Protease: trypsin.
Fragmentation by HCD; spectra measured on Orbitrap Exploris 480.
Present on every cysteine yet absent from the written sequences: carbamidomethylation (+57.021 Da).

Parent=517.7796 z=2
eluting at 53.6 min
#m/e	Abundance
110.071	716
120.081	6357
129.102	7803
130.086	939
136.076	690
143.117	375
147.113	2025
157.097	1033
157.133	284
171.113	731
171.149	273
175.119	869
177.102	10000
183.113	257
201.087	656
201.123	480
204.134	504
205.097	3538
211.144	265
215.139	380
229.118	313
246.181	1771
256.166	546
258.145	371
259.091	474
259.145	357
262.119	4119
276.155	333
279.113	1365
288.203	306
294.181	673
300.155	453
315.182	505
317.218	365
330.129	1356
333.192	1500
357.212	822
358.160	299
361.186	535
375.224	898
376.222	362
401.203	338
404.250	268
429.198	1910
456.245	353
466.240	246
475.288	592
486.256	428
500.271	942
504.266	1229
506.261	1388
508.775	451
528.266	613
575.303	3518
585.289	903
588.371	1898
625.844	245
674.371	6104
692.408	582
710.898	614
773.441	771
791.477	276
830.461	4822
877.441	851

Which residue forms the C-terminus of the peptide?
K = lysine.

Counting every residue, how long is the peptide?
A total of 10 residues.

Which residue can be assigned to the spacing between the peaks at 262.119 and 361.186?
Gap 99.067: valine (V), residue mass 99.068.

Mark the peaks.
120.081 immonium F; 129.102 y1-H2O; 130.086 y1-NH3; 143.117 internal VA-CO; 147.113 y1; 157.097 internal GV; 171.113 internal VA; 177.102 a2; 201.087 internal AE; 201.123 internal EV-CO; 205.097 b2; 229.118 internal EV; 246.181 y2; 256.166 internal GVV; 259.091 internal EE; 262.119 b3; 300.155 internal VAE; 330.129 internal AEE; 333.192 a4; 357.212 y3-H2O; 358.160 internal EEV; 361.186 b4; 375.224 y3; 429.198 internal VAEE; 486.256 y4-H2O; 504.266 y4; 508.775 parent-H2O²⁺; 575.303 y5; 674.371 y6; 773.441 y7; 830.461 y8

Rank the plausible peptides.
GFGVVAEEVK [confident]

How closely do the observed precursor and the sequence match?
Calculated m/z: 517.7795; error: +0.2 ppm.

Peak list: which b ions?
b2, b3 and b4.

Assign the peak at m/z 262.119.
The annotation at m/z 262.119 is b3, which stands for the first 3 residues (GFG), charge 1+.